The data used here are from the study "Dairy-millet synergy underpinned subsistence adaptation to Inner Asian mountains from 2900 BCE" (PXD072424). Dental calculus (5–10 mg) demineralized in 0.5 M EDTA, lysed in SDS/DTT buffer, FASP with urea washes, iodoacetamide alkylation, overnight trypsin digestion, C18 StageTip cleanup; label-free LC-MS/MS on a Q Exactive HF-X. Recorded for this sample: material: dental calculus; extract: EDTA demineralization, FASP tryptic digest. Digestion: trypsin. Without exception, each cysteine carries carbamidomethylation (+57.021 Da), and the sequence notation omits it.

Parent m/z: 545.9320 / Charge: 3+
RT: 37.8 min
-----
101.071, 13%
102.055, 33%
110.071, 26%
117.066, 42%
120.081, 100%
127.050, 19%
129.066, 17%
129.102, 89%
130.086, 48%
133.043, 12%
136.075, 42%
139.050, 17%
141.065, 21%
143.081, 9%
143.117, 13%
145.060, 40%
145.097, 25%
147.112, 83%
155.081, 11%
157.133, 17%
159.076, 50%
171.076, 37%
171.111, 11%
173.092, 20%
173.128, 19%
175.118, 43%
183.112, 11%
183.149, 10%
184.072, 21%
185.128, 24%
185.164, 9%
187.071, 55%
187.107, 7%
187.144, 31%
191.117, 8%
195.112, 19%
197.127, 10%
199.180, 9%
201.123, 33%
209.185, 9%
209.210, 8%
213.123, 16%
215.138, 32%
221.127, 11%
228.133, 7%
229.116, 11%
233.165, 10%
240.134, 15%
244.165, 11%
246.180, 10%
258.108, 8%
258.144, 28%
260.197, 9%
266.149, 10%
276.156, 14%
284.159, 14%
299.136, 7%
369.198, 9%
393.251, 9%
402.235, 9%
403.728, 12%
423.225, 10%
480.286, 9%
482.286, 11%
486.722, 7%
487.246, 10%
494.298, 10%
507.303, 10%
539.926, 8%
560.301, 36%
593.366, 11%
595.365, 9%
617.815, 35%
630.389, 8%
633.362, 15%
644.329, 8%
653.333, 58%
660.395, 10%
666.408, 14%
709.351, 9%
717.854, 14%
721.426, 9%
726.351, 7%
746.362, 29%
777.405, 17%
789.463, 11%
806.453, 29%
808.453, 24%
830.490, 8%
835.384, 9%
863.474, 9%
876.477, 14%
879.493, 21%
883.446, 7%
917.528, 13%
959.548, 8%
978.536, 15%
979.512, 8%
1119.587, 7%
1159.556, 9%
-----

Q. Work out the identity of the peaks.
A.
mz,ion
147.11,y1 +K
276.16,y2 +E
423.23,y3 +F
633.36,y5 +PL
789.46,y6 +R
480.29,y8++ +GL
1119.59,y9 +C
560.30,y9++
617.82,y10++ +D
653.33,y11++ +A
717.85,y12++ +E
746.36,y13++ +G
145.06,b2 +GS
129.10,y1-H2O
130.09,y1-NH3
258.14,y2-H2O
644.33,y11-H2O++
127.05,b2-H2O
184.07,b3-H2O
117.07,a2
539.93,p-H2O+++
258.11,int GEA
487.25,int CGLR
102.06,imm(E)
120.08,imm(F)
133.04,imm(C(cam))

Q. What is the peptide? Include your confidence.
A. GSGEADCGLRPLFEK (secure, 99%)

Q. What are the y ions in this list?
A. y1, y2, y3, y5, y6, y8, y9, y10, y11, y12 and y13.

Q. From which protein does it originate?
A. Prothrombin (F2, P00734), residues 330 to 344.